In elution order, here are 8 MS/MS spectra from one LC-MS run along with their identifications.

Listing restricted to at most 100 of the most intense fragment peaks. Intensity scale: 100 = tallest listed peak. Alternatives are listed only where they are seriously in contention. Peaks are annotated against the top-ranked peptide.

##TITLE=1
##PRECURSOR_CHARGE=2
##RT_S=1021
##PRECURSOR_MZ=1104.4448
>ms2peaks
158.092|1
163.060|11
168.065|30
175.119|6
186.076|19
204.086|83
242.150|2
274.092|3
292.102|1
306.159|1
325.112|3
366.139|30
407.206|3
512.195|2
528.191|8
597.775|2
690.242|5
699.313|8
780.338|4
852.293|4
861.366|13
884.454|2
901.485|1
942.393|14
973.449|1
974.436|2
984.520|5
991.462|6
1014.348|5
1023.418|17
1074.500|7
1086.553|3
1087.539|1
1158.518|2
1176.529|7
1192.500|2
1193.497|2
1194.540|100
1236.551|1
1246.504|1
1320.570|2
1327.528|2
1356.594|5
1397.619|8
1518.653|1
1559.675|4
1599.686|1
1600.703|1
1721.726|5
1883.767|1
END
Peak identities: 175.119 is y1+ +R, 306.159 is y2+ +M, 407.206 is y3+ +T, 158.092 is y1-NH3+, 168.065 is ox HexNAc-2H2O, 186.076 is ox HexNAc-H2O, 204.086 is ox HexNAc, 366.139 is ox HexHexNAc, 528.191 is ox Hex2HexNAc, 597.775 is Y1++, 699.313 is Y2++, 780.338 is Y3++, 861.366 is Y4++, 942.393 is Y5++, 991.462 is Y0+, 1194.540 is Y1+, 1397.619 is Y2+, 1559.675 is Y3+, 1721.726 is Y4+, 1883.767 is Y5+
Possible sequences:
1. ENNNITMR plus an N-glycan near 1216 Da; its composition is open | probable
Neutral mass: 2206.875 Da

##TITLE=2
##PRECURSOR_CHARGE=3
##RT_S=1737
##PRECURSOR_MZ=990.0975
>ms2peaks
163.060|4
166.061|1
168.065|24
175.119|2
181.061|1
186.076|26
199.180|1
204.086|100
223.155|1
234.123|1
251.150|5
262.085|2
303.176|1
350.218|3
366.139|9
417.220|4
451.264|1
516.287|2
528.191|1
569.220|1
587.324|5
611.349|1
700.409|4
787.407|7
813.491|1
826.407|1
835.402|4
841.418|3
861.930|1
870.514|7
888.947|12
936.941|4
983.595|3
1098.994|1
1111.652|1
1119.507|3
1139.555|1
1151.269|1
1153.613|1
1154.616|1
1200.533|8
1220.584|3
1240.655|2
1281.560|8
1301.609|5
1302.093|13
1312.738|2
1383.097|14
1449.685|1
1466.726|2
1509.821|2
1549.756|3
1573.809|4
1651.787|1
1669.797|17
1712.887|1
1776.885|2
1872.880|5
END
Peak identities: 175.119 is y1+ +R, 251.150 is b2+ +LH, 350.218 is b3+ +V, 451.264 is b4+ +T, 223.155 is a2+, 168.065 is ox HexNAc-2H2O, 186.076 is ox HexNAc-H2O, 204.086 is ox HexNAc, 366.139 is ox HexHexNAc, 528.191 is ox Hex2HexNAc, 835.402 is Y1++, 936.941 is Y2++, 1098.994 is Y4++, 1466.726 is Y0+, 1669.797 is Y1+, 1872.880 is Y2+
Possible sequences:
1. LHVTLYN(HexNAc5Hex3)C(cam)SFGR | probable
Precursor error: +0.6 ppm
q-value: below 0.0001
Neutral mass: 2967.271 Da

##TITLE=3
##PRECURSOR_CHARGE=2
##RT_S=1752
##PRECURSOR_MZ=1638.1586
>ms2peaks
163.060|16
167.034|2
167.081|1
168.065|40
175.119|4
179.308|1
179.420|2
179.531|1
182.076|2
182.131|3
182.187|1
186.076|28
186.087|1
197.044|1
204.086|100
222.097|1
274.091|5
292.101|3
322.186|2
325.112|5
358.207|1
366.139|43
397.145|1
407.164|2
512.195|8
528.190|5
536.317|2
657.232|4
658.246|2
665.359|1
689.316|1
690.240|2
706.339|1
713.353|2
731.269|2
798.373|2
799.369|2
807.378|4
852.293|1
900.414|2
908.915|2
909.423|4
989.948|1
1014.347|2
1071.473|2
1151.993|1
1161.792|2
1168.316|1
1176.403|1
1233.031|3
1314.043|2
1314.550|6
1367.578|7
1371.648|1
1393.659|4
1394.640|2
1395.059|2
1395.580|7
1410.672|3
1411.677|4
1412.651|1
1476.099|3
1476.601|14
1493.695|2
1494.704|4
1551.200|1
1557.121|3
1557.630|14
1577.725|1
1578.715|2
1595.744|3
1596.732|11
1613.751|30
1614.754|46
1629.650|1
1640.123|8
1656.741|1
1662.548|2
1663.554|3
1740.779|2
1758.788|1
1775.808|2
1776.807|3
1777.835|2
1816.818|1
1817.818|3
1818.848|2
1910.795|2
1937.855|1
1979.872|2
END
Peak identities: 175.119 is y1+ +R, 322.186 is y2+ +F, 536.317 is y4+ +TL, 665.359 is y5+ +E, 397.145 is b4-NH3+, 1071.473 is b10-H2O+, 168.065 is ox HexNAc-2H2O, 186.076 is ox HexNAc-H2O, 204.086 is ox HexNAc, 366.139 is ox HexHexNAc, 528.190 is ox Hex2HexNAc, 807.378 is Y1++, 908.915 is Y2++, 989.948 is Y3++, 1151.993 is Y5++, 1410.672 is Y0+, 1613.751 is Y1+, 1816.818 is Y2+, 909.423 is Y2++ isotope, 1411.677 is Y0+ isotope, 1614.754 is Y1+ isotope
Possible sequences:
1. QNNGAFNETLFR carrying about 1865 Da of N-glycan of unsettled composition | probable
Neutral mass: 3274.303 Da

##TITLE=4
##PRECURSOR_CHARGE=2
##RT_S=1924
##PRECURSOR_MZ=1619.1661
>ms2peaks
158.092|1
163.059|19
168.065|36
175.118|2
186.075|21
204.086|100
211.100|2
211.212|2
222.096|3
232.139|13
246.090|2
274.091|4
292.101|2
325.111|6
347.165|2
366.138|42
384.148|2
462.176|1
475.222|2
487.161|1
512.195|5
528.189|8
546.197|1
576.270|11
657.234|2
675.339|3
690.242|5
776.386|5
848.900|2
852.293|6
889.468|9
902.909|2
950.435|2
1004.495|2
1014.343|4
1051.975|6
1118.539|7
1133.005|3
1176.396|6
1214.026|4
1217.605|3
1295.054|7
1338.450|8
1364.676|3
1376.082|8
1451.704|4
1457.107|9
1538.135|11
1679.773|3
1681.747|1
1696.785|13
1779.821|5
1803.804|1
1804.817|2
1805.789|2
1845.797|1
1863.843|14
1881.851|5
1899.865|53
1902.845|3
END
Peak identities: 175.118 is y1+ +R, 232.139 is y2+ +G, 347.165 is y3+ +D, 475.222 is y4+ +Q, 576.270 is y5+ +T, 675.339 is y6+ +V, 776.386 is y7+ +T, 889.468 is y8+ +L, 1004.495 is y9+ +D, 1118.539 is y10+ +N, 1217.605 is y11+ +V, 1364.676 is y12+ +F, 1451.704 is y13+ +S, 246.090 is b2+ +NM, 158.092 is y1-NH3+, 462.176 is b4-H2O+, 168.065 is ox HexNAc-2H2O, 186.075 is ox HexNAc-H2O, 204.086 is ox HexNAc, 366.138 is ox HexHexNAc, 528.189 is ox Hex2HexNAc, 848.900 is Y0++, 950.435 is Y1++, 1051.975 is Y2++, 1133.005 is Y3++, 1214.026 is Y4++, 1295.054 is Y5++, 1696.785 is Y0+, 1899.865 is Y1+
Possible sequences:
1. NMSFVNDLTVTQDGR, glycosylated (about 1541 Da of glycan, composition uncertain) | probable
Neutral mass: 3236.318 Da

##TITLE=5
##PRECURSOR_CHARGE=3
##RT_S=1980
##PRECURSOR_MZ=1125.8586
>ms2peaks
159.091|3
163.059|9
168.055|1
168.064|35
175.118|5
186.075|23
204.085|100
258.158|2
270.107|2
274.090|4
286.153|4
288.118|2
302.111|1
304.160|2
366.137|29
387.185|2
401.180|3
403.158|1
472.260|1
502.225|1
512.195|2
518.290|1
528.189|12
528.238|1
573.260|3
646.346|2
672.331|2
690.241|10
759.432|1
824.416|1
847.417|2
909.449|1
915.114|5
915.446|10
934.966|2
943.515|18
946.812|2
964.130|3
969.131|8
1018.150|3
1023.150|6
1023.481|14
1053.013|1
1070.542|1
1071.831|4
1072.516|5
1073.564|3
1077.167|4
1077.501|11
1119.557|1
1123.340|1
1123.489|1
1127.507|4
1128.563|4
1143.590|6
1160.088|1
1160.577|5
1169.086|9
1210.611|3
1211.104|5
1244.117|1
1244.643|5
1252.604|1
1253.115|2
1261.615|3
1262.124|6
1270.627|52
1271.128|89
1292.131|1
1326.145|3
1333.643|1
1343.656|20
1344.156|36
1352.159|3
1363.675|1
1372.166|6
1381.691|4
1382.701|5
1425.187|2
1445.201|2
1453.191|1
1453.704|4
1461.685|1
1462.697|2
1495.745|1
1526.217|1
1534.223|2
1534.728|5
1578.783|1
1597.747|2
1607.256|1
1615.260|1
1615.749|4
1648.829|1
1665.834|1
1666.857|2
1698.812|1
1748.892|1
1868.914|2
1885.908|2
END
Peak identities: 175.118 is y1+ +R, 304.160 is y2+ +E, 518.290 is y4+ +TL, 646.346 is y5+ +Q, 759.432 is y6+ +L, 943.515 is y8+ +PS, 472.260 is y8++, 1143.590 is y10+ +AE, 1244.643 is y11+ +T, 1381.691 is y12+ +H, 1495.745 is y13+ +N, 1665.834 is y15+ +GL, 1119.557 is y20++, 286.153 is b2+ +VW, 401.180 is b3+ +D, 502.225 is b4+ +T, 573.260 is b5+ +A, 672.331 is b6+ +V, 1363.675 is y12-H2O+, 1648.829 is y15-NH3+, 824.416 is b8-H2O+, 258.158 is a2+, 168.064 is ox HexNAc-2H2O, 186.075 is ox HexNAc-H2O, 204.085 is ox HexNAc, 366.137 is ox HexHexNAc, 512.195 is ox HexHexNAcFuc, 528.189 is ox Hex2HexNAc, 847.417 is Y1+++, 915.114 is Y2+++, 969.131 is Y3+++, 1023.150 is Y4+++, 1077.167 is Y5+++, 1169.086 is Y0++, 1270.627 is Y1++, 1343.656 is Y1+Fuc++, 1372.166 is Y2++, 1445.201 is Y2+Fuc++, 1453.191 is Y3++, 1534.223 is Y4++, 1615.260 is Y5++, 270.107 is internal DTA-H2O, 288.118 is internal DTA, 302.111 is internal WD, 387.185 is internal DTAV, 403.158 is internal WDT, 159.091 is immonium W, 915.446 is Y2+++ isotope, 1023.481 is Y4+++ isotope, 1077.501 is Y5+++ isotope, 1271.128 is Y1++ isotope, 1344.156 is Y1+Fuc++ isotope, 1382.701 is y12+ isotope, 1453.704 is Y3++ isotope, 1534.728 is Y4++ isotope, 1615.749 is Y5++ isotope
Possible sequences:
1. VWDTAVGLN(HexNAc2Hex3Fuc1)HTAEPSLQTLER | probable
Precursor error: +0.8 ppm
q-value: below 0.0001
Neutral mass: 3374.554 Da

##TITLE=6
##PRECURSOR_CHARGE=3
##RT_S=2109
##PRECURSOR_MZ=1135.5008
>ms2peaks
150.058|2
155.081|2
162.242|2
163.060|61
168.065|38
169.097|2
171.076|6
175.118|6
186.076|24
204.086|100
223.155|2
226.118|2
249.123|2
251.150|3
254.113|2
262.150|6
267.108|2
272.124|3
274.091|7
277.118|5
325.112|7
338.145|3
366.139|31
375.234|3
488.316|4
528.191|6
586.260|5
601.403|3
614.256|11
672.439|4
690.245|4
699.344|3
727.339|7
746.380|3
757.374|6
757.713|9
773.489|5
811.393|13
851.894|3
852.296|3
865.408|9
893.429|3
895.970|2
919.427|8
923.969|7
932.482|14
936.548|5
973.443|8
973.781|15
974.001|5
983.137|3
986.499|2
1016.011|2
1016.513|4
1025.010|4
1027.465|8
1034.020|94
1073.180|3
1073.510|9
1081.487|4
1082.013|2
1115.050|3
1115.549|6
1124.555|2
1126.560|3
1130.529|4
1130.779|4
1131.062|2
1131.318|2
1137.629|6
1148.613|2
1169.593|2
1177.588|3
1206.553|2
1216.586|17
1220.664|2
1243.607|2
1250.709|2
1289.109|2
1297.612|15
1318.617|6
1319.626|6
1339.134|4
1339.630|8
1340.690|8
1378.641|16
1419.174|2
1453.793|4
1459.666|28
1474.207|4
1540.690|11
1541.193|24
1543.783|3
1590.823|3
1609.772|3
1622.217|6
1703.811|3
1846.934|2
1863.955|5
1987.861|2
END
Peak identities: 175.118 is y1+ +R, 262.150 is y2+ +S, 375.234 is y3+ +L, 488.316 is y4+ +L, 601.403 is y5+ +L, 672.439 is y6+ +A, 773.489 is y7+ +T, 936.548 is y8+ +Y, 1137.629 is y10+ +SN, 1250.709 is y11+ +I, 277.118 is b2+ +FE, 614.256 is b5+ +AEH, 727.339 is b6+ +I, 249.123 is a2+, 586.260 is a5+, 699.344 is a6+, 168.065 is ox HexNAc-2H2O, 186.076 is ox HexNAc-H2O, 204.086 is ox HexNAc, 366.139 is ox HexHexNAc, 528.191 is ox Hex2HexNAc, 757.374 is Y2+++, 811.393 is Y3+++, 865.408 is Y4+++, 919.427 is Y5+++, 932.482 is Y0++, 1034.020 is Y1++, 1216.586 is Y3++, 1297.612 is Y4++, 1378.641 is Y5++, 1863.955 is Y0+, 223.155 is internal HI-CO, 251.150 is internal HI, 267.108 is internal EH, 338.145 is internal AEH, 757.713 is Y2+++ isotope
Possible sequences:
1. FEAEHISN(HexNAc2Hex7)YTALLLSR | probable
Precursor error: -0.2 ppm
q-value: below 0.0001
Neutral mass: 3403.481 Da

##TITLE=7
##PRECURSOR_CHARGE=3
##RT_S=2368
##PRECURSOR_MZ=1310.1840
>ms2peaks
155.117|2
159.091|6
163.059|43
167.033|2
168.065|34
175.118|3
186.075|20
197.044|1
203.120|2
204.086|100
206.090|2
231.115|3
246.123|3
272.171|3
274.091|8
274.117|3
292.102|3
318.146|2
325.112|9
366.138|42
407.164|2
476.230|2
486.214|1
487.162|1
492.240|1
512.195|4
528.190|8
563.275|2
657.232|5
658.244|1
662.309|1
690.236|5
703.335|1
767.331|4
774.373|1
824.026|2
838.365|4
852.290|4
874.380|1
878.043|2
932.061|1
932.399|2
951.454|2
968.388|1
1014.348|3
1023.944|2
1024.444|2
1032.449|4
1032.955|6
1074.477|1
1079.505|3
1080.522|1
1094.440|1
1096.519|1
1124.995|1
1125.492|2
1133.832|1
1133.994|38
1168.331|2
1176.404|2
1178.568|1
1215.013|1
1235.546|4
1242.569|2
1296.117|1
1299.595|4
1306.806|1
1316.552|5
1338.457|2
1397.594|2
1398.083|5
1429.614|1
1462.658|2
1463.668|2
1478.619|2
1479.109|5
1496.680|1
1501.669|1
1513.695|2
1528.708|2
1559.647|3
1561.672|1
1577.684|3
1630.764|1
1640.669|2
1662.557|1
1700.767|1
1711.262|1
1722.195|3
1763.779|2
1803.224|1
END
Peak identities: 175.118 is y1+ +R, 1096.519 is y10+, 231.115 is b2+ +VM, 318.146 is b3+ +S, 968.388 is b7+, 1316.552 is b10+ +GYQ, 1429.614 is b11+ +I, 274.117 is y5-NH3++, 1079.505 is y10-NH3+, 1242.569 is y11-NH3+, 1496.680 is y13-CH4SO+, 486.214 is b4-H2O+, 203.120 is a2+, 168.065 is ox HexNAc-2H2O, 186.075 is ox HexNAc-H2O, 204.086 is ox HexNAc, 366.138 is ox HexHexNAc, 528.190 is ox Hex2HexNAc, 824.026 is Y2+++, 878.043 is Y3+++, 932.061 is Y4+++, 1032.449 is Y0++, 1133.994 is Y1++, 1235.546 is Y2++, 1397.594 is Y4++, 1478.619 is Y5++, 159.091 is immonium W, 932.399 is Y4+++ isotope, 1032.955 is Y0++ isotope, 1479.109 is Y5++ isotope
Possible sequences:
1. VMSWWDYGYQIAGM(ox)ANR, glycosylated (about 1865 Da of glycan, composition uncertain) | probable
Neutral mass: 3927.530 Da

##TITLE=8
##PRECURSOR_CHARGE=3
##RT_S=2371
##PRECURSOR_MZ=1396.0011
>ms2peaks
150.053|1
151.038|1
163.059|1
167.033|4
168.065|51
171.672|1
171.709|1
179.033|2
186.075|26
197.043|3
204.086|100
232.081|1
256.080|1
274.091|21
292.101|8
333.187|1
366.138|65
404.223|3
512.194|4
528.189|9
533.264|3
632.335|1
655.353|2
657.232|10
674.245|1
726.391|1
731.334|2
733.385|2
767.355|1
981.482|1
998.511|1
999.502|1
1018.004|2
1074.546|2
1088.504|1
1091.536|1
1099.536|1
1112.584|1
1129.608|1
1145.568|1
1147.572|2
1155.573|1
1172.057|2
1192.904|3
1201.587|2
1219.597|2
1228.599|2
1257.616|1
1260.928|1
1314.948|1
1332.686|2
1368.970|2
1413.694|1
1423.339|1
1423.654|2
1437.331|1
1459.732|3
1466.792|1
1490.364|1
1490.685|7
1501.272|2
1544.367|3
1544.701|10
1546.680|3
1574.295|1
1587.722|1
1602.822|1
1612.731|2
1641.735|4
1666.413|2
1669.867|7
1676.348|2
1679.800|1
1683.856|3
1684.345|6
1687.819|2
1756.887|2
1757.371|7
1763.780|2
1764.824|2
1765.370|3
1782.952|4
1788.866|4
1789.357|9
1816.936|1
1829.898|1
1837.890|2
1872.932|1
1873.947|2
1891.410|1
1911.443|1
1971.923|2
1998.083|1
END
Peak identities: 333.187 is y3+ +GTR, 404.223 is y4+ +A, 533.264 is y5+ +E, 632.335 is y6+ +V, 733.385 is y7+ +T, 1466.792 is y14+, 1129.608 is b11+, 998.511 is b10-H2O+, 999.502 is b10-NH3+, 1112.584 is b11-NH3+, 168.065 is ox HexNAc-2H2O, 186.075 is ox HexNAc-H2O, 204.086 is ox HexNAc, 366.138 is ox HexHexNAc, 512.194 is ox HexHexNAcFuc, 528.189 is ox Hex2HexNAc, 1501.272 is Y2++, 1574.295 is Y2+Fuc++
Possible sequences:
1. EANLTSSVTILPLPLQNATVEAGTR plus an N-glycan near 1591 Da; its composition is open | probable
Neutral mass: 4184.981 Da

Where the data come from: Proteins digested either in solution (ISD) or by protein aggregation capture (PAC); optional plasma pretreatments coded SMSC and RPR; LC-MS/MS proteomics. Enzymatic digestion was performed using trypsin. Fragmentation was done with HCD.